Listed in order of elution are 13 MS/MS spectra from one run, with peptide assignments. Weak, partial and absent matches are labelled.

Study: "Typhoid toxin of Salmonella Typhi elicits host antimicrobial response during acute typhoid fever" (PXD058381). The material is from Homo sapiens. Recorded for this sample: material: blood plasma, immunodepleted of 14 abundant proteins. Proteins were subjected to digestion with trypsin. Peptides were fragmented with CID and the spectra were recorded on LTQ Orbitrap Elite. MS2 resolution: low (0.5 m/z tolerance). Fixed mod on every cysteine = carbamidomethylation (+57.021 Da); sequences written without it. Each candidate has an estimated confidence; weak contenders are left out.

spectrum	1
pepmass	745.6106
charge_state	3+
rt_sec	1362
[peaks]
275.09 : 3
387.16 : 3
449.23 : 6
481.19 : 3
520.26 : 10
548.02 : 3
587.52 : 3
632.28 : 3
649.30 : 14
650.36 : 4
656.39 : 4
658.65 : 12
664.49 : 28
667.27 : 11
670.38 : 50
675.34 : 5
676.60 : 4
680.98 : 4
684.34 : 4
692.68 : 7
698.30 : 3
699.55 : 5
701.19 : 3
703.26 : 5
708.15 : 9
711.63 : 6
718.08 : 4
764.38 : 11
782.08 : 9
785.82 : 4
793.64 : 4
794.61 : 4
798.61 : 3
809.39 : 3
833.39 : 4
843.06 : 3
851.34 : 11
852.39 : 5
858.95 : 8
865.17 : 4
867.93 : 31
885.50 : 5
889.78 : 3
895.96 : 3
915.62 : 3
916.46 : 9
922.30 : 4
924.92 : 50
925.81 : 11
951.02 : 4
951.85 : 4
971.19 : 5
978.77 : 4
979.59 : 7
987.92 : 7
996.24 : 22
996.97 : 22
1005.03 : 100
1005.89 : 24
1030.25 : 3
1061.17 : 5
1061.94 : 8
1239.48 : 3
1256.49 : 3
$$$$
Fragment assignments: nothing assigned
Possible sequences: no confident match

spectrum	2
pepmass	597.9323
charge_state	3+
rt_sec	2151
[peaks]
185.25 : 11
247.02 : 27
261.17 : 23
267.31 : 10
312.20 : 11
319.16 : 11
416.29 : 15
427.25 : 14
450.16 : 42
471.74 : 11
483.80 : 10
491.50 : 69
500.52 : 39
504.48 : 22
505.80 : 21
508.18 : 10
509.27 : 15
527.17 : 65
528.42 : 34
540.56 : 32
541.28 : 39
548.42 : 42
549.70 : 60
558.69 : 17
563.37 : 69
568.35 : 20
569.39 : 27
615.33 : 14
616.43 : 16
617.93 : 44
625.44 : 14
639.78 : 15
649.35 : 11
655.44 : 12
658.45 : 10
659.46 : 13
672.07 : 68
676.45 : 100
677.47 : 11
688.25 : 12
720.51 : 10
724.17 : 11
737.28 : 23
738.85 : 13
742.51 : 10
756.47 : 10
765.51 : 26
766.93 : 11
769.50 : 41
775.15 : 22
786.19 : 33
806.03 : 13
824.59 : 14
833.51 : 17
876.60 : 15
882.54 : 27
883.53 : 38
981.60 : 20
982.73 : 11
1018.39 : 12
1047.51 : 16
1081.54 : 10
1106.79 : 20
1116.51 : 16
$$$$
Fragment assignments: 319.16 is y3, 450.16 is y4, 563.37 is y5, 676.45 is y6, 876.60 is y8, 509.27 is b9²⁺, 1116.51 is b10, 558.69 is b10²⁺, 615.33 is b11²⁺, 672.07 is b12²⁺, 737.28 is b13²⁺, 658.45 is y6-H2O, 549.70 is b10-H2O²⁺, 677.47 is y6 iso1
Possible sequences:
  CHTCQN[Deamidated]GGTVILMDGK: more likely than not
  CHTCQ[Deamidated]NGGTVILMDGK: less likely
These differ only in where the modification sits.

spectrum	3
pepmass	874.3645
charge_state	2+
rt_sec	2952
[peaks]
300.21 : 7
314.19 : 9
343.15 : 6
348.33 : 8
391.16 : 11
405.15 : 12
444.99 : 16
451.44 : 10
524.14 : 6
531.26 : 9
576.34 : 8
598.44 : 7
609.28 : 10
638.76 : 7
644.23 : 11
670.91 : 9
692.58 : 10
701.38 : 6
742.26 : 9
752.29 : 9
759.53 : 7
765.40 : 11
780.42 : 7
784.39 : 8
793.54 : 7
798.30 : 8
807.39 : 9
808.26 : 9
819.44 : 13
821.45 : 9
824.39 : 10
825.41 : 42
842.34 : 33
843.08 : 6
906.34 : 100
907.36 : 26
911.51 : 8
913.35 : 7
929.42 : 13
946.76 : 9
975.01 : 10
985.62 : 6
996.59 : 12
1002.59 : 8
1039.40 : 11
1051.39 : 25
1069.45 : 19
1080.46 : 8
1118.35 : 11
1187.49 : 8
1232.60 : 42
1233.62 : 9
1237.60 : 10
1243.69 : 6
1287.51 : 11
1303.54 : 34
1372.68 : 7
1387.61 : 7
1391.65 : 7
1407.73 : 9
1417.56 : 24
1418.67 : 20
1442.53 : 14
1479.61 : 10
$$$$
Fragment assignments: 819.44 is y7, 906.34 is y8, 1069.45 is y9, 1232.60 is y10, 842.34 is b7, 929.42 is b8, 1303.54 is b11, 1417.56 is b12, 314.19 is y3-NH3, 1051.39 is y9-H2O, 1372.68 is y12-H2O, 824.39 is b7-H2O, 825.41 is b7-NH3, 907.36 is y8 iso1, 1233.62 is y10 iso1, 1418.67 is b12 iso1
Possible sequences:
  NNEGTYYSPNYNPQS: highly likely

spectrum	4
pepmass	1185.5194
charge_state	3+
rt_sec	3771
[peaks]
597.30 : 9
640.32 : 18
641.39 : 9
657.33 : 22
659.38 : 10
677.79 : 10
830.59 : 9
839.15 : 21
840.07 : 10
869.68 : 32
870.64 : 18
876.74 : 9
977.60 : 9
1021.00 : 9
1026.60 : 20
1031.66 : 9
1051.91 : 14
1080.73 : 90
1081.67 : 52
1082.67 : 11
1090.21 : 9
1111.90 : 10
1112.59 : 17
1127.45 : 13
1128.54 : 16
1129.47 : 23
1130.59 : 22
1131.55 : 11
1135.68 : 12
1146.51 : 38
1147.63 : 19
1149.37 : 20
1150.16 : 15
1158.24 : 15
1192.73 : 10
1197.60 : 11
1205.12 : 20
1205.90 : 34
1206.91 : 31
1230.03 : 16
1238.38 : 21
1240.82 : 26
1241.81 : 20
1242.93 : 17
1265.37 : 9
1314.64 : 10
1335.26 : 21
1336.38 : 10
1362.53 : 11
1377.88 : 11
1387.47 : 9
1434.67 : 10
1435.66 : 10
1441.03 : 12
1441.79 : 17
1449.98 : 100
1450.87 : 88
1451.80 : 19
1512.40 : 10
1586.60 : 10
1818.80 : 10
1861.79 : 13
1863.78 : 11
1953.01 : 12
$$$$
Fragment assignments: 869.68 is y9, 1080.73 is y11, 1240.82 is y12, 1377.88 is y13, 1434.67 is y14, 839.15 is y17²⁺, 1205.12 is y24²⁺, 1449.98 is y28²⁺, 657.33 is b5, 1146.51 is b9, 1158.24 is b21²⁺, 1238.38 is b22²⁺, 640.32 is b5-NH3, 1128.54 is b9-H2O, 1129.47 is b9-NH3, 1314.64 is b11-H2O, 1861.79 is b16-NH3, 1051.91 is b29³⁺ or b19-H2O²⁺, 641.39 is b5-NH3 iso1, 870.64 is y9 iso1, 1081.67 is y11 iso1, 1147.63 is b9 iso1, 1241.81 is y12 iso1, 1435.66 is y14 iso1
Possible sequences:
  QCRPN[Deamidated]GMWDGETAVCDNGAGHCPNPGISLGAVR: more likely than not

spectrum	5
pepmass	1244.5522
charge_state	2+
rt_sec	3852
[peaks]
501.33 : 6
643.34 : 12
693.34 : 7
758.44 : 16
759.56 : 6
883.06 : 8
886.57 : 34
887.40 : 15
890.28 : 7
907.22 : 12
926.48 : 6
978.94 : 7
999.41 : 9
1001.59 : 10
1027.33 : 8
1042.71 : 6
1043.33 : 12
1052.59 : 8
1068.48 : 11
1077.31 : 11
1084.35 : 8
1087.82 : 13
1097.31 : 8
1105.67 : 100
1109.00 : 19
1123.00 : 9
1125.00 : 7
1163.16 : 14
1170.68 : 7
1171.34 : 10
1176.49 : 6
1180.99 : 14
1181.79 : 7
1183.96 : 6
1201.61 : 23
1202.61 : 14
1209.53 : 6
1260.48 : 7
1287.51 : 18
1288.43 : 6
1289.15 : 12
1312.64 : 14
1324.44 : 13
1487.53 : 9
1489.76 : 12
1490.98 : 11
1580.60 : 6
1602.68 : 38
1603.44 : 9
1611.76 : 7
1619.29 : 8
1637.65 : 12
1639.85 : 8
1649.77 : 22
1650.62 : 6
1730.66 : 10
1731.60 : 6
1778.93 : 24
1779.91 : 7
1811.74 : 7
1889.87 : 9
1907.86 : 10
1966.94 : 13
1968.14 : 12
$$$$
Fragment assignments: 758.44 is y7, 886.57 is y8, 1001.59 is y9, 1201.61 is y11, 1489.76 is y13, 1649.77 is y14, 1778.93 is y15, 1077.31 is y18²⁺, 1105.67 is y19²⁺, 1163.16 is y20²⁺, 999.41 is b8, 1287.51 is b10, 1487.53 is b12, 1602.68 is b13, 1730.66 is b14, 1123.00 is b19²⁺, 1312.64 is y12-NH3, 1889.87 is y16-NH3, 693.34 is b6-NH3, 759.56 is y7 iso1, 887.40 is y8 iso1, 1202.61 is y11 iso1, 1288.43 is b10 iso1, 1650.62 is y14 iso1, 1731.60 is b14 iso1, 1779.91 is y15 iso1
Possible sequences:
  YN[Deamidated]GVFQECCQAEDKGACLLPK: highly likely

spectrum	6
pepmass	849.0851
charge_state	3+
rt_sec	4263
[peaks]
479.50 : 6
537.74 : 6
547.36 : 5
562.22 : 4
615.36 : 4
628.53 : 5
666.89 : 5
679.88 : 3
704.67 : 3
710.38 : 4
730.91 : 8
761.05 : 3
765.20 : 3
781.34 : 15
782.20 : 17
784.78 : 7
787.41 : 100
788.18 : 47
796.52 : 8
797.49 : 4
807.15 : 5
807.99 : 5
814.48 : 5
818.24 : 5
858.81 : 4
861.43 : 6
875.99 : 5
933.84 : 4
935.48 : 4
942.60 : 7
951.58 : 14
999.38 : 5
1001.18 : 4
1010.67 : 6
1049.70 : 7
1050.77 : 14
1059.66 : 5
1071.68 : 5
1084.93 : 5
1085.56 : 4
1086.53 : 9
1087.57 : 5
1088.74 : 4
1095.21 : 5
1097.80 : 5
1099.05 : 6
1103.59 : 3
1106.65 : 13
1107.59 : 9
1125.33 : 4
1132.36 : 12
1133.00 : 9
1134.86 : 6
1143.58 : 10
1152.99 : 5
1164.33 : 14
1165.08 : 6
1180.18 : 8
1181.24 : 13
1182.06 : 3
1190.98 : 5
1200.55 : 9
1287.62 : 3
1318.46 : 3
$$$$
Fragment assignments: 547.36 is y5, 710.38 is y6, 1085.56 is y9, 1106.65 is b20²⁺, 1164.33 is b21²⁺
Possible sequences:
  GMTRPLSTLISSSQSCQYTLDAK with an M+1 precursor: about even
  GMTRPLSTLISSSQSCQ[Deamidated]YTLDAK: less likely
Deamidation and a 13C precursor both add about 1 Da.

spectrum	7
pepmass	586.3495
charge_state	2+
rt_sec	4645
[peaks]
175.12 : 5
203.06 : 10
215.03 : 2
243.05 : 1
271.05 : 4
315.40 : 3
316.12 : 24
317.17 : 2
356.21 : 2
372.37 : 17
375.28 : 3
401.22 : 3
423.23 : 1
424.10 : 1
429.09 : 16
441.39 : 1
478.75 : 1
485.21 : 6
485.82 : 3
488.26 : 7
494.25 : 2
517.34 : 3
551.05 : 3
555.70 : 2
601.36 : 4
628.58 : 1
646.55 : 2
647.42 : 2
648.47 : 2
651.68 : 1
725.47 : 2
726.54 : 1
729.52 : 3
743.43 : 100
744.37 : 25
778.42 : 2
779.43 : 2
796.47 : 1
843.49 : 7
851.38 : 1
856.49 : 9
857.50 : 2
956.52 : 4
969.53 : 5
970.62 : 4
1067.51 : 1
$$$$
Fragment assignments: 517.34 is y4, 743.43 is y6, 372.37 is y6²⁺, 856.49 is y7, 485.21 is y8²⁺, 551.05 is y9²⁺, 203.06 is b2, 316.12 is b3, 429.09 is b4, 725.47 is y6-H2O, 401.22 is a4, 744.37 is y6 iso1, 857.50 is y7 iso1
Possible sequences:
  AMLLPETLKR: almost certain

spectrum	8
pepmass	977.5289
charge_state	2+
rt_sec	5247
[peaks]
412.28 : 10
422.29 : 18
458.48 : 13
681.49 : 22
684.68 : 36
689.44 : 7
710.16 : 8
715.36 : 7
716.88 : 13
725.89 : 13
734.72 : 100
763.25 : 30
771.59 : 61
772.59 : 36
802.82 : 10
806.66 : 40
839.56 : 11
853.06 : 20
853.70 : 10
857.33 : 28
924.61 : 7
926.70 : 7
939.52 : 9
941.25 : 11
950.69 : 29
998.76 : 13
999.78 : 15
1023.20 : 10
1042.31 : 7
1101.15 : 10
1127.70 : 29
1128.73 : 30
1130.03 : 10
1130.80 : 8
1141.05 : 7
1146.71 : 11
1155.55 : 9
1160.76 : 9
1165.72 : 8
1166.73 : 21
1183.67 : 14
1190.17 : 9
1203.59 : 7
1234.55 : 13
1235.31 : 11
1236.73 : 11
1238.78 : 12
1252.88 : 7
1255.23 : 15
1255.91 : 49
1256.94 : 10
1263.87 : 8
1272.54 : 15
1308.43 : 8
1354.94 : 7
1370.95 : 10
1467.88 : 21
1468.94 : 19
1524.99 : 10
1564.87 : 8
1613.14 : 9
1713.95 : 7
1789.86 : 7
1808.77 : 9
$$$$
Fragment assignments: 684.68 is y6, 771.59 is y7, 998.76 is y9, 1127.70 is y10, 1255.91 is y11, 1370.95 is y12, 1467.88 is y13, 734.72 is y13²⁺, 1524.99 is y14, 763.25 is y14²⁺, 806.66 is y15²⁺, 857.33 is y16²⁺, 1183.67 is b11, 853.70 is y8-NH3, 1238.78 is y11-NH3, 412.28 is b4-H2O, 681.49 is b7-H2O, 939.52 is b9-NH3, 1165.72 is b11-H2O, 1166.73 is b11-NH3, 1252.88 is b12-H2O, 1564.87 is b15-NH3, 1789.86 is b17-H2O, 772.59 is y7 iso1, 1256.94 is y11 iso1, 1468.94 is y13 iso1
Possible sequences:
  QLTSGPN[Deamidated]QEQVSPLTLLK: more likely than not
  QLTSGPNQ[Deamidated]EQVSPLTLLK: less likely
These differ only in where the modification sits.

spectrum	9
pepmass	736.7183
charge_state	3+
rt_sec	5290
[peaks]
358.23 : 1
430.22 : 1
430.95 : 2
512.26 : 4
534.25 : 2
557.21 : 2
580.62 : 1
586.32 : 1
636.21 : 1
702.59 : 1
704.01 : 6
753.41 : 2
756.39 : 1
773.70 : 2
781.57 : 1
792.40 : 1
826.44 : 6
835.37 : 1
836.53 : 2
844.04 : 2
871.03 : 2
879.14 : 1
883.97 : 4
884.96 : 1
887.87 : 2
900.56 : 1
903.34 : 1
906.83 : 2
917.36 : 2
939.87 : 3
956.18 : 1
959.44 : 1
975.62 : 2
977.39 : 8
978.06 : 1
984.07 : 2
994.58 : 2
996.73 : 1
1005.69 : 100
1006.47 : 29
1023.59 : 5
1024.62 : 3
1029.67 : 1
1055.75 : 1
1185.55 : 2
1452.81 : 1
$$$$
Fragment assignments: 1023.59 is y9, 826.44 is y15²⁺, 883.97 is y16²⁺, 977.39 is y18²⁺, 1005.69 is y19²⁺, 704.01 is y20³⁺, 1024.62 is y9 iso1
Possible sequences:
  VVGGEDAKPGQFPWQ[Ammonia-loss]VVLNGK: less likely
  VVGGEDAKPGQFPWQVVLN[Ammonia-loss]GK: less likely
These differ only in where the modification sits.

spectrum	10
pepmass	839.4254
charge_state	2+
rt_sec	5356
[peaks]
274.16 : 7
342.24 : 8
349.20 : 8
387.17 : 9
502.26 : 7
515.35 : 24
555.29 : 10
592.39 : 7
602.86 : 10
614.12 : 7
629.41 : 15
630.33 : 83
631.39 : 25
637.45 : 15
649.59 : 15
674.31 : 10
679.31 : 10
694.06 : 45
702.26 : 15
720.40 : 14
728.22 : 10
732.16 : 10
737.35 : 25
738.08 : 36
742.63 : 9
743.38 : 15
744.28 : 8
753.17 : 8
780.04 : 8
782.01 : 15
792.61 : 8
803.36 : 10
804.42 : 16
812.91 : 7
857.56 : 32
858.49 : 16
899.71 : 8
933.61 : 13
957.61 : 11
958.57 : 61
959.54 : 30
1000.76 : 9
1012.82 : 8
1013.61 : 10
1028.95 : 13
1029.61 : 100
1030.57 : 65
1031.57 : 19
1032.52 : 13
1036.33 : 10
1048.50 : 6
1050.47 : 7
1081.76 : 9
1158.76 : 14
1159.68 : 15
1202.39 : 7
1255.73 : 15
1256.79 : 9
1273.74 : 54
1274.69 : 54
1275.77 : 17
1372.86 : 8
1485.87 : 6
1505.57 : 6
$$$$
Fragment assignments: 515.35 is y5, 630.33 is y6, 743.38 is y7, 857.56 is y8, 958.57 is y9, 1029.61 is y10, 1158.76 is y11, 1273.74 is y12, 637.45 is y12²⁺, 694.06 is y13²⁺, 737.35 is y14²⁺, 720.40 is b7, 1048.50 is b10, 1255.73 is y12-H2O, 274.16 is b3-H2O, 387.17 is b4-H2O, 502.26 is b5-H2O, 702.26 is b7-H2O, 803.36 is b8-H2O, 1202.39 is b12-H2O, 1372.86 is b14-H2O, 1485.87 is b15-H2O, 744.28 is y7 iso1, 858.49 is y8 iso1, 959.54 is y9 iso1, 1030.57 is y10 iso1, 1256.79 is y12-H2O iso1, 1274.69 is y12 iso1
Possible sequences:
  GFSLDEATNLN[Deamidated]GGLLR: highly likely

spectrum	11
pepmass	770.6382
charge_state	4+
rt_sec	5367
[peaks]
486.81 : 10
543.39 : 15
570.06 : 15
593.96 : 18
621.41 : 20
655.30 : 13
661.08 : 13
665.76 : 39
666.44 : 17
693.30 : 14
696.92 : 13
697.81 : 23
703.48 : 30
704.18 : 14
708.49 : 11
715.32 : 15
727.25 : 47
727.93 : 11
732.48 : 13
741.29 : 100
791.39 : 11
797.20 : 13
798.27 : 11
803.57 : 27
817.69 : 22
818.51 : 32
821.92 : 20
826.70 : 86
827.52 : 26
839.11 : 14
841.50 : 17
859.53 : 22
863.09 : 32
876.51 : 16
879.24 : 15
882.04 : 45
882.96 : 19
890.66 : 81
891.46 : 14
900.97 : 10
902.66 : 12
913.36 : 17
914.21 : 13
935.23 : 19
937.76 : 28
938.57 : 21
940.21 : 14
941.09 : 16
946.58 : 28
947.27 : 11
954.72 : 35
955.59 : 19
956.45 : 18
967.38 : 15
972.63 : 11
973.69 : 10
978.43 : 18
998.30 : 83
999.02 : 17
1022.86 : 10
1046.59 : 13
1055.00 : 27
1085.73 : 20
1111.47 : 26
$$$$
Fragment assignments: 621.41 is y5, 708.49 is y6, 727.25 is y13²⁺, 826.70 is y15²⁺, 890.66 is y16²⁺, 954.72 is y17²⁺, 998.30 is y18²⁺, 665.76 is y18³⁺, 703.48 is y19³⁺, 1111.47 is y20²⁺, 741.29 is y20³⁺, 859.53 is b7, 972.63 is b8, 1085.73 is b9, 863.09 is b15²⁺, 935.23 is b17²⁺, 803.57 is y7-H2O or y21³⁺, 841.50 is b7-H2O or y22³⁺
Possible sequences:
  LQETSNWLLSQQQAD[Dehydrated]GSFQDLSPVIHR: about even
  LQETSNWLLSQQQADGSFQD[Dehydrated]LSPVIHR: less likely
These differ only in where the modification sits.

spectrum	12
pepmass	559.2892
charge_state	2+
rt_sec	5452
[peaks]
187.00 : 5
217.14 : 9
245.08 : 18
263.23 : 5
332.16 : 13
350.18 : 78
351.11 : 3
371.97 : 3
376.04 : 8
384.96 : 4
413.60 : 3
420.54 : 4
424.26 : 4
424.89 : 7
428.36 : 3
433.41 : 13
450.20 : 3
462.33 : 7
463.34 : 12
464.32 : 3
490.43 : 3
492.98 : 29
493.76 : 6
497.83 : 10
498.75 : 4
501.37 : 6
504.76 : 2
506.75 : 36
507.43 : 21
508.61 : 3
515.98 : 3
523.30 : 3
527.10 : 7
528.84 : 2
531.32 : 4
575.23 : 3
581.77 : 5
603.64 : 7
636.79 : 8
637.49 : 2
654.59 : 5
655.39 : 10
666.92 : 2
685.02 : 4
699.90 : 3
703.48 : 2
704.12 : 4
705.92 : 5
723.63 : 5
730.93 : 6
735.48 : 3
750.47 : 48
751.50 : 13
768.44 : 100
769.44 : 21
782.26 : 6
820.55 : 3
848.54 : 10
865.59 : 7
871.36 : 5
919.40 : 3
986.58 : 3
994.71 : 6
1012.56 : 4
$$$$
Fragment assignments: 350.18 is y3, 463.34 is y4, 655.39 is b5, 768.44 is b6, 865.59 is b7, 433.41 is b7²⁺, 1012.56 is b8, 506.75 is b8²⁺, 332.16 is y3-H2O, 750.47 is b6-H2O, 848.54 is b7-NH3, 497.83 is b8-H2O²⁺, 351.11 is y3 iso1, 464.32 is y4 iso1, 751.50 is b6-H2O iso1, 769.44 is b6 iso1
Possible sequences:
  EQHLFLPFS: almost certain

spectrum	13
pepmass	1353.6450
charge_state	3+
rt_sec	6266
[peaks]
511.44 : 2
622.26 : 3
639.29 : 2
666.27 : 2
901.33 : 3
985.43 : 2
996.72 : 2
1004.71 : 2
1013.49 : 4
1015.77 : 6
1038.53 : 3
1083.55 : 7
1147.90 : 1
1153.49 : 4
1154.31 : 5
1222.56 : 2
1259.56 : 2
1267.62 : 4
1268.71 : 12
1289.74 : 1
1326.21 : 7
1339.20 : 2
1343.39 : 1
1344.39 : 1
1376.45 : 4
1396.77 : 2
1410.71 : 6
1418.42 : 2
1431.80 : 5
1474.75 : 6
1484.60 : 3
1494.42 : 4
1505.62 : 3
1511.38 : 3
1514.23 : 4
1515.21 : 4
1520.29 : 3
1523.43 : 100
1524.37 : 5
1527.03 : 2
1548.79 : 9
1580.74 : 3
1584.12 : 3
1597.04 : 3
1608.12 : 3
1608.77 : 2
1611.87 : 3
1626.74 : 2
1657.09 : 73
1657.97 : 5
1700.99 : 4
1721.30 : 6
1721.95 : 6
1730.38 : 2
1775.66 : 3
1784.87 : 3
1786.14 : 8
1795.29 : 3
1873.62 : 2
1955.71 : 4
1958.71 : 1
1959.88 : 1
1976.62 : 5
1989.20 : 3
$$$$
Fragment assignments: 622.26 is y5, 1038.53 is y9, 1083.55 is y18²⁺, 1268.71 is y22²⁺, 1326.21 is y23²⁺, 1474.75 is y26²⁺, 1523.43 is y27²⁺, 1608.12 is y29²⁺, 1657.09 is y30²⁺, 1730.38 is y31²⁺, 1013.49 is b9, 1410.71 is b25²⁺, 1514.23 is y27-H2O²⁺, 1786.14 is y32-H2O²⁺
Possible sequences:
  LLQDEFPGIPSPLDAAVECHRGECQAEGVLFFQGDR with an M+1 precursor: highly likely